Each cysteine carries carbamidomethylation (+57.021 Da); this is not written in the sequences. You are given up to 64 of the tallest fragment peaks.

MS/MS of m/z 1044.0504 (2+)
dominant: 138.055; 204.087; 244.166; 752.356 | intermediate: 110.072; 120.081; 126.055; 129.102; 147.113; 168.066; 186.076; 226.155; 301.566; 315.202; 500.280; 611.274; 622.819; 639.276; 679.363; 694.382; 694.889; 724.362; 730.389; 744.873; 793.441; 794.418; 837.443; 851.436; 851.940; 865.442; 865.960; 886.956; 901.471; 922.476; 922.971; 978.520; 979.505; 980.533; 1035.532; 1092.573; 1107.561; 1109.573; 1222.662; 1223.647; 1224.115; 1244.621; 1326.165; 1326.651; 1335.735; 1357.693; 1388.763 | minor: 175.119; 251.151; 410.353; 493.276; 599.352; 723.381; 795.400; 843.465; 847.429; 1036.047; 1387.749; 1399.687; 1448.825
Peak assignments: 147.113 -> y1 +K; 244.166 -> y2 +P; 315.202 -> y3 +A; 500.280 -> y5 +NA; 599.352 -> y6 +V; 730.389 -> y7 +M; 843.465 -> y8 +I; 980.533 -> y9 +H; 1109.573 -> y10 +E; 1222.662 -> y11 +I; 1335.735 -> y12 +I; 1448.825 -> y13 +L; 793.441 -> y14 2+ +H; 901.471 -> y16 2+ +TD; 639.276 -> b6; 752.356 -> b7 +L; 865.442 -> b8 +I; 978.520 -> b9 +I; 1107.561 -> b10 +E; 1244.621 -> b11 +H; 622.819 -> b11 2+; 1357.693 -> b12 +I; 679.363 -> b12 2+; 744.873 -> b13 2+ +M; 794.418 -> b14 2+ +V; 851.436 -> b15 2+ +N; 886.956 -> b16 2+ +A; 922.476 -> b17 2+ +A; 129.102 -> y1-H2O; 226.155 -> y2-H2O; 847.429 -> b8-H2O; 611.274 -> a6; 724.362 -> a7; 837.443 -> a8; 1035.532 -> precursor-NH3 2+; 251.151 -> int HL; 493.276 -> int IIEH; 110.072 -> imm. H; 851.940 -> b15 2+ isotope; 922.971 -> b17 2+ isotope
Rank 1: GLDTDHLIIEHIMVNAAPK
Confidence: near certain
Modifications: none
Calculated mass: 2086.0881 Da
Error: -0.9 ppm
Intensity explained: 67%
Bond coverage: 15 of 18
Source protein: Large ribosomal subunit protein uL22 (DPMN_110398, A0A9D4KBY9)
Residues: 106-124
Neutral mass: 2086.086 Da

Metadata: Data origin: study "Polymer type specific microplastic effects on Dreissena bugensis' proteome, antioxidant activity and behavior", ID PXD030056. This sample is of Dreissena rostriformis bugensis origin. Experimental condition: material: digestive gland. Digestion protease: trypsin. The mass spectrometer was Q Exactive HF-X.